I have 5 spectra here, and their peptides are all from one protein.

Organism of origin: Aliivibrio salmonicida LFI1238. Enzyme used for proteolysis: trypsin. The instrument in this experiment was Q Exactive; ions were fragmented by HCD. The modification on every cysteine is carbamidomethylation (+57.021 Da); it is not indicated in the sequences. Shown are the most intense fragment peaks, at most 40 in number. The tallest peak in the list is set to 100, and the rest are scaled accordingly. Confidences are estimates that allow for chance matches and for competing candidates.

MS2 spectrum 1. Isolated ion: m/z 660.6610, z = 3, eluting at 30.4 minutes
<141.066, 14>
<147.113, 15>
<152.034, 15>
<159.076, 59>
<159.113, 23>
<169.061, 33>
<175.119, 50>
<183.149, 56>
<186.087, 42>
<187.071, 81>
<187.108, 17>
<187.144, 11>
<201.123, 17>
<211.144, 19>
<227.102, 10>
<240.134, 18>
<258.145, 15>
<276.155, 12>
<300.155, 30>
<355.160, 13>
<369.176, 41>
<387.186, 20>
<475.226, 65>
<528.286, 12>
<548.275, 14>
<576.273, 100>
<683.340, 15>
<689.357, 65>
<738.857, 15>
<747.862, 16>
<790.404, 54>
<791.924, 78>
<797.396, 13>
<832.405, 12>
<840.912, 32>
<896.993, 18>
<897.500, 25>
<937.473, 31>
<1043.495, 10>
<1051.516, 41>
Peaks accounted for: 175.119 -> y1; 475.226 -> y4; 576.273 -> y5; 689.357 -> y6; 790.404 -> y7; 937.473 -> y8; 1051.516 -> y9; 683.340 -> y12++; 747.862 -> y13++; 797.396 -> y14++; 840.912 -> y15++; 187.071 -> b2; 300.155 -> b3; 387.186 -> b4; 1043.495 -> b10; 738.857 -> y13-H2O++; 832.405 -> y15-NH3++; 169.061 -> b2-H2O; 369.176 -> b4-H2O; 159.076 -> a2; 159.113 -> internal SV-CO; 186.087 -> internal GQ; 187.108 -> internal SV; 201.123 -> internal LS; 240.134 -> internal EK-H2O; 258.145 -> internal EK
Proposed peptides:
  DALSVEGEKNFTLTGQDR | 0.99

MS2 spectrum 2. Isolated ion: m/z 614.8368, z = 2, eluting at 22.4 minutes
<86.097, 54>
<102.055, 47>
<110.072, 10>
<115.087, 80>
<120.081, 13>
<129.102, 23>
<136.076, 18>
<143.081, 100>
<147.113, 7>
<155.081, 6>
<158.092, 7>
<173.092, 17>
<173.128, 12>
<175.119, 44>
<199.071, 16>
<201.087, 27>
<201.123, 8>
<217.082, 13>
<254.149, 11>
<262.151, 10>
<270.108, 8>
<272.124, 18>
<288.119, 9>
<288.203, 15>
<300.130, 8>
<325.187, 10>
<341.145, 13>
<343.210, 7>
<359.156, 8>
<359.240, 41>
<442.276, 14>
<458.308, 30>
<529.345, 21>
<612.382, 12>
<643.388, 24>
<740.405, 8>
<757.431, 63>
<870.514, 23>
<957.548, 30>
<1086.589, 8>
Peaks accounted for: 175.119 -> y1; 288.203 -> y2; 359.240 -> y3; 458.308 -> y4; 529.345 -> y5; 643.388 -> y6; 757.431 -> y7; 870.514 -> y8; 957.548 -> y9; 1086.589 -> y10; 143.081 -> b2; 272.124 -> b3; 359.156 -> b4; 158.092 -> y1-NH3; 740.405 -> y7-NH3; 341.145 -> b4-H2O; 115.087 -> a2; 173.092 -> internal AE-CO; 173.128 -> internal SL-CO; 199.071 -> internal ES-H2O; 201.087 -> internal AE; 201.123 -> internal SL; 217.082 -> internal ES; 270.108 -> internal AES-H2O; 288.119 -> internal AES; 300.130 -> internal NNA; 86.097 -> L/I immonium; 102.055 -> E immonium
Proposed peptides:
  AAESLNNAVALR | 0.99

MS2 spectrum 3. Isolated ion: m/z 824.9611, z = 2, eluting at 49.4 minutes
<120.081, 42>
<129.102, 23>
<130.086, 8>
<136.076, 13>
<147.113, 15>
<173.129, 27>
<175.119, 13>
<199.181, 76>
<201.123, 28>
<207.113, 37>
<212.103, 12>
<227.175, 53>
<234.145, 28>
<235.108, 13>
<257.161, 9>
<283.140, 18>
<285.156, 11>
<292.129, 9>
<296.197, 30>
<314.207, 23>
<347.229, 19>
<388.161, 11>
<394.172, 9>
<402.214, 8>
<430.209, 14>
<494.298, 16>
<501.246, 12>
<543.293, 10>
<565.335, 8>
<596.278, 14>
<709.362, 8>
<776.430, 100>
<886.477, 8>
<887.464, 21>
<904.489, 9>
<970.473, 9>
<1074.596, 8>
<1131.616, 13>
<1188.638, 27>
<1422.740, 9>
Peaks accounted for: 147.113 -> y1; 234.145 -> y2; 347.229 -> y3; 494.298 -> y4; 565.335 -> y5; 776.430 -> y7; 904.489 -> y8; 1074.596 -> y10; 1131.616 -> y11; 1188.638 -> y12; 1422.740 -> y14; 227.175 -> b2; 314.207 -> b3; 129.102 -> y1-H2O; 130.086 -> y1-NH3; 886.477 -> y8-H2O; 887.464 -> y8-NH3; 296.197 -> b3-H2O; 199.181 -> a2; 173.129 -> internal LS-CO; 201.123 -> internal LS; 207.113 -> internal SF-CO; 212.103 -> internal PN; 235.108 -> internal SF; 283.140 -> internal PNA; 285.156 -> internal GGGL; 292.129 -> internal SFG; 430.209 -> internal PNAF; 543.293 -> internal PNAFL; 120.081 -> F immonium
Proposed peptides:
  LLSFGGGLQPNAFLSK | 0.99

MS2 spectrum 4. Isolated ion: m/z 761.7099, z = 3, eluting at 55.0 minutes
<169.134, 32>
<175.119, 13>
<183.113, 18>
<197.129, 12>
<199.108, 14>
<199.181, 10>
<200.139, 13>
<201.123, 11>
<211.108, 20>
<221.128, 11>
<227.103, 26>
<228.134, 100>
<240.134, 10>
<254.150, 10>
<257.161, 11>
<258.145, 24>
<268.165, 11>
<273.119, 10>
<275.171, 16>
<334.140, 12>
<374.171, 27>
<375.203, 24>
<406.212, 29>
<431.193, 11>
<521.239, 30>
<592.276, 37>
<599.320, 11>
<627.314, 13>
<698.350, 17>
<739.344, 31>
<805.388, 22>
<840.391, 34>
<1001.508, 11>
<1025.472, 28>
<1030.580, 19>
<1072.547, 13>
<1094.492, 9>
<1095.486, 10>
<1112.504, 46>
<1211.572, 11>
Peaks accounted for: 275.171 -> y2; 406.212 -> y3; 521.239 -> y4; 592.276 -> y5; 739.344 -> y6; 840.391 -> y7; 1025.472 -> y9; 1112.504 -> y10; 1211.572 -> y11; 228.134 -> b2; 375.203 -> b3; 805.388 -> b7; 1001.508 -> b9; 1072.547 -> b10; 257.161 -> y2-H2O; 258.145 -> y2-NH3; 1094.492 -> y10-H2O; 1095.486 -> y10-NH3; 211.108 -> b2-NH3; 200.139 -> a2; 169.134 -> internal PV-CO; 197.129 -> internal PV; 199.108 -> internal PE-CO; 227.103 -> internal PE; 254.150 -> internal GPV; 268.165 -> internal PVA; 273.119 -> internal SGQ; 334.140 -> internal EFG; 374.171 -> internal FPE; 431.193 -> internal PEFG; 627.314 -> internal PEFGPV
Proposed peptides:
  LNFPEFGPVAVSGQTFADMQK | 0.99

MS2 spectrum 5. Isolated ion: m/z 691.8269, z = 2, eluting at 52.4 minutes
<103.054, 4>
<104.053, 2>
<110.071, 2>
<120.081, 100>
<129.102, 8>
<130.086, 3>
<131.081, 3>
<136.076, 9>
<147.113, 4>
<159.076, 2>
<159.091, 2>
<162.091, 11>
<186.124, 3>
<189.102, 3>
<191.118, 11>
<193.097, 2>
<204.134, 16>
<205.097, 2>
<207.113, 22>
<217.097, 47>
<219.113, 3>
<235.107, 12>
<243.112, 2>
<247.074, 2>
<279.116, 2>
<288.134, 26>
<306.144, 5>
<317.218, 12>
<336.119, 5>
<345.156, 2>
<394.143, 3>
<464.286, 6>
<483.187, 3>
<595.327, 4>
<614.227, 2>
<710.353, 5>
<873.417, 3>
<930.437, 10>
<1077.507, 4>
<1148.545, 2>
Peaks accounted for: 147.113 -> y1; 204.134 -> y2; 317.218 -> y3; 464.286 -> y4; 595.327 -> y5; 710.353 -> y6; 873.417 -> y7; 930.437 -> y8; 1077.507 -> y9; 1148.545 -> y10; 235.107 -> b2; 306.144 -> b3; 129.102 -> y1-H2O; 130.086 -> y1-NH3; 186.124 -> y2-H2O; 217.097 -> b2-H2O; 288.134 -> b3-H2O; 207.113 -> a2; 131.081 -> internal SA-CO; 159.076 -> internal SA; 191.118 -> internal AF-CO; 205.097 -> internal FG; 219.113 -> internal AF; 247.074 -> internal DM; 279.116 -> internal MF; 336.119 -> internal GYD; 394.143 -> internal DMF; 483.187 -> internal FGYD; 104.053 -> M immonium; 120.081 -> F immonium; 136.076 -> Y immonium
Proposed peptides:
  FSAFGYDMFLGK | 0.99

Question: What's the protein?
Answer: Periplasmic protein involved in polysaccharide export (VSAL_I0277, B6EPI2).

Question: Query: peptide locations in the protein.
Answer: FSAFGYDMFLGK (90-101), LNFPEFGPVAVSGQTFADMQK (147-167), LLSFGGGLQPNAFLSK (300-315), AAESLNNAVALR (354-365), DALSVEGEKNFTLTGQDR (598-615).

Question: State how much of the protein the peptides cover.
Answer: The peptides include 79 of the 869 residues of the protein (9%).